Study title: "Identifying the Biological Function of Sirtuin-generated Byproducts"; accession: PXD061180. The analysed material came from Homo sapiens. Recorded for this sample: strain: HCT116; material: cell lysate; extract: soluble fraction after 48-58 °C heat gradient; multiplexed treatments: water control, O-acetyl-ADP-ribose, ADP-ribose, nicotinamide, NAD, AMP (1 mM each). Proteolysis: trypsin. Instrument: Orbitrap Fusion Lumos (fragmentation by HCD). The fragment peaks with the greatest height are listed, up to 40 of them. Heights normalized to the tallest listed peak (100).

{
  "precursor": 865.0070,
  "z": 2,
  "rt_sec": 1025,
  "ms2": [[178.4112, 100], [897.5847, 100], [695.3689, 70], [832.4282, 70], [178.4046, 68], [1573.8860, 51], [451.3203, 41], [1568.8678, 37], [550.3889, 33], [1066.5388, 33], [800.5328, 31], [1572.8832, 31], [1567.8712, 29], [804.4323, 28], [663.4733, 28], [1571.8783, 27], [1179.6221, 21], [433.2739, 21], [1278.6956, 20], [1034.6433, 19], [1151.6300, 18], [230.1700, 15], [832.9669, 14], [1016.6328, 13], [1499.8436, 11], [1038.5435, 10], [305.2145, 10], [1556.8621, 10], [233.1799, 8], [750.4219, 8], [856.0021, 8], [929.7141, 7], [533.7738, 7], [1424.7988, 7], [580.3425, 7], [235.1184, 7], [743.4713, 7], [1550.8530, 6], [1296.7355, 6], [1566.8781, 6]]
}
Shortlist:
  (+304.21)-QFDHPHIVK(+304.21) [almost certain, 99%]
Mods: a TMTpro tag on the N-terminus and a TMTpro tag on K9
Molecular formula: C68[13C]14H127N17[15N]4O19
Calculated mass: 1727.9968 Da
Precursor error: +1.5 ppm
Protein's organism: Homo sapiens
Stretches of unproven order: none
What each peak is: 451.3203 = y1+ +K(+304.21) | 550.3889 = y2+ +V | 663.4733 = y3+ +I | 800.5328 = y4+ +H | 897.5847 = y5+ +P | 1034.6433 = y6+ +H | 1296.7355 = y8+ +FD | 433.2739 = b1+ +(+304.21)-Q | 580.3425 = b2+ +F | 695.3689 = b3+ +D | 832.4282 = b4+ +H | 1066.5388 = b6+ +PH | 533.7738 = b6++ | 1179.6221 = b7+ +I | 1278.6956 = b8+ +V | 804.4323 = a4+ | 1038.5435 = a6+ | 1151.6300 = a7+ | 856.0021 = p-H2O++ | 235.1184 = internal HP | 305.2145 = intact tag